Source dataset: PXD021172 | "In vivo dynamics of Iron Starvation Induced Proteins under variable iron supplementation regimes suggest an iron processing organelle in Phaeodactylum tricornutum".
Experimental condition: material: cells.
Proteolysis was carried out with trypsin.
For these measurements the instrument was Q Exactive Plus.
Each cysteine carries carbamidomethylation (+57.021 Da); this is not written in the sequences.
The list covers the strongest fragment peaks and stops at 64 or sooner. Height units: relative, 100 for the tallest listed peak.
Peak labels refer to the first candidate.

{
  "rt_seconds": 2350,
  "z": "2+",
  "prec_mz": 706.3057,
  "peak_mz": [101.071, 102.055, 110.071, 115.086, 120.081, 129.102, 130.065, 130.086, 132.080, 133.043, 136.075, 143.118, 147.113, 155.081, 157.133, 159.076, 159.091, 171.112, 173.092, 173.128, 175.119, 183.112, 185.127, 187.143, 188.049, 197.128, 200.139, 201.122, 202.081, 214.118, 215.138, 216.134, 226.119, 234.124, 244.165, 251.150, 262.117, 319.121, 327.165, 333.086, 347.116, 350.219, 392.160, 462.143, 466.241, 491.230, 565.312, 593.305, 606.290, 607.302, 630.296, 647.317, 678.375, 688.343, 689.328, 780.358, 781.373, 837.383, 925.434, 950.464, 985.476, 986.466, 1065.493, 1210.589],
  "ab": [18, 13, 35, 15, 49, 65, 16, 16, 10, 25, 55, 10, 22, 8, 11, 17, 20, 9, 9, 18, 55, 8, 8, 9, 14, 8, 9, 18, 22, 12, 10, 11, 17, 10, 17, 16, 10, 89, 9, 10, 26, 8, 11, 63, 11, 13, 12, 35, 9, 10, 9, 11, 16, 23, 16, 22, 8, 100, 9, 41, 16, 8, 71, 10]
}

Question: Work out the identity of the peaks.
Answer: 175.12 y1 | 466.24 y3 | 780.36 y6 | 837.38 y7 | 950.46 y8 | 1065.49 y9 | 347.12 b2 | 462.14 b3 | 133.04 a1 | 319.12 a2 | 143.12 internal IG-CO | 171.11 internal IG | 101.07 imm. Q | 102.06 imm. E | 136.08 imm. Y | 159.09 imm. W

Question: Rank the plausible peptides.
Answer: CWDIGGQEQYR (99%)

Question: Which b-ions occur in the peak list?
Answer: b2 and b3.

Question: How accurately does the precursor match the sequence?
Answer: Calculation gives m/z 706.3066, hence an error of -1.3 ppm.

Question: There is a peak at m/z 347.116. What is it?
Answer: Identity of m/z 347.116: b2 - the first 2 residues (CW), charge 1+.